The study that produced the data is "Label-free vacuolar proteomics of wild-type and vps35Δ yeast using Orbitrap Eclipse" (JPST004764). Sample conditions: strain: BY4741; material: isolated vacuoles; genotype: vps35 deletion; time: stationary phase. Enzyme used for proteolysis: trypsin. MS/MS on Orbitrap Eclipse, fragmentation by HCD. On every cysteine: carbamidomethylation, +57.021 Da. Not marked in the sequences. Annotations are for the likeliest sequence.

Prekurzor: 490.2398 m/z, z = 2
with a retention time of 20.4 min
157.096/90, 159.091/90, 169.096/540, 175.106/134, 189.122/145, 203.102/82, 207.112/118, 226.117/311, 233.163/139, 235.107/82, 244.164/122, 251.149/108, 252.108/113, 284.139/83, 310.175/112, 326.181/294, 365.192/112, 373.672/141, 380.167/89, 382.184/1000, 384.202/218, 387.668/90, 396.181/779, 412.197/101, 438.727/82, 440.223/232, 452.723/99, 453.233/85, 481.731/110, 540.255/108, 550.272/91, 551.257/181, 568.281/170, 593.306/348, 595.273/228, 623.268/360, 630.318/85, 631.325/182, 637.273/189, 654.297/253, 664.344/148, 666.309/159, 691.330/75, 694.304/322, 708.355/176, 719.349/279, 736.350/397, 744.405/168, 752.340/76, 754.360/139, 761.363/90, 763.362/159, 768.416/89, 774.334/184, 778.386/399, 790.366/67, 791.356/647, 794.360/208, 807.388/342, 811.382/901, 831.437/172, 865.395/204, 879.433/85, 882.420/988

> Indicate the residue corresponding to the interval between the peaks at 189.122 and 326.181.
Observed 137.059, residue mass 137.059, matched to histidine (H).

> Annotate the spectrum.
189.122 -> y2 +IG | 326.181 -> y3 +H | 440.223 -> y4 +N | 568.281 -> y5 +Q | 754.360 -> y6 +W | 811.382 -> y7 +G | 882.420 -> y8 +A | 169.096 -> b2 +PA | 226.117 -> b3 +G | 412.197 -> b4 +W | 540.255 -> b5 +Q | 654.297 -> b6 +N | 791.356 -> b7 +H | 396.181 -> b7²⁺ | 452.723 -> b8²⁺ +I | 551.257 -> y5-NH3 | 794.360 -> y7-NH3 | 865.395 -> y8-NH3 | 637.273 -> b6-NH3 | 774.334 -> b7-NH3 | 387.668 -> b7-NH3²⁺ | 384.202 -> a4 | 763.362 -> a7 | 251.149 -> internal HI | 252.108 -> internal NH | 365.192 -> internal NHI | 380.167 -> internal QNH | 159.091 -> Imm-W

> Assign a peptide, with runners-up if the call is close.
PAGWQNHIG
Conf.: 99%

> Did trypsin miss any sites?
It has none.

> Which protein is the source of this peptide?
Alpha-1,2 mannosyltransferase KTR1 (KTR1, P27810), residues 385 to 393.

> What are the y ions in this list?
y2, y3, y4, y5, y6, y7 and y8.

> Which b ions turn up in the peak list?
b2, b3, b4, b5, b6, b7 and b8.